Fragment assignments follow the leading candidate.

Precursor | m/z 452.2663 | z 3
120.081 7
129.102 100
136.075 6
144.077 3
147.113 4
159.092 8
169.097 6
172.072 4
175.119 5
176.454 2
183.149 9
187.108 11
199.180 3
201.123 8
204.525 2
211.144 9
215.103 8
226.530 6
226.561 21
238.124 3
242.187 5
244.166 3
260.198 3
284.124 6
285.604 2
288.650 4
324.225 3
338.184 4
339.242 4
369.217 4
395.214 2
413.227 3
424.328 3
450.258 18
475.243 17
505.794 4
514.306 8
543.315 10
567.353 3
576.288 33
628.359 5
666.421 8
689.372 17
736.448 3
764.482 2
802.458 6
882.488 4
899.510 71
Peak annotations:
m/z 136.075: Y immonium
m/z 183.149: internal PL-CO
m/z 187.108: a2
m/z 211.144: internal PL
m/z 215.103: b2
m/z 238.124: y3²⁺
m/z 242.187: internal LK
m/z 288.650: y4²⁺
m/z 338.184: y2
m/z 339.242: internal LKP
m/z 395.214: internal THR
m/z 450.258: y7²⁺
m/z 475.243: y3
m/z 505.794: y8-NH3²⁺
m/z 514.306: y8²⁺
m/z 576.288: y4
m/z 628.359: y10²⁺
m/z 666.421: b6
m/z 689.372: y5
m/z 802.458: y6
m/z 882.488: y7-NH3
m/z 899.510: y7
Sequence: VDLKPLITHRY (0.99)
Mods: none; Molecular formula: C63H103N17O16; Error: +0.1 ppm; Share of listed intensity explained: 54%; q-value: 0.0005; Neutral mass: 1353.777 Da; Cleavage: one end was not made by the enzyme

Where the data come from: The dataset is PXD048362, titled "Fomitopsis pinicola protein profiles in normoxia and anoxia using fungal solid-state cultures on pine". The sample originates from Fomitopsis pinicola. Enzyme used for proteolysis: trypsin. The instrument was Orbitrap Exploris 480.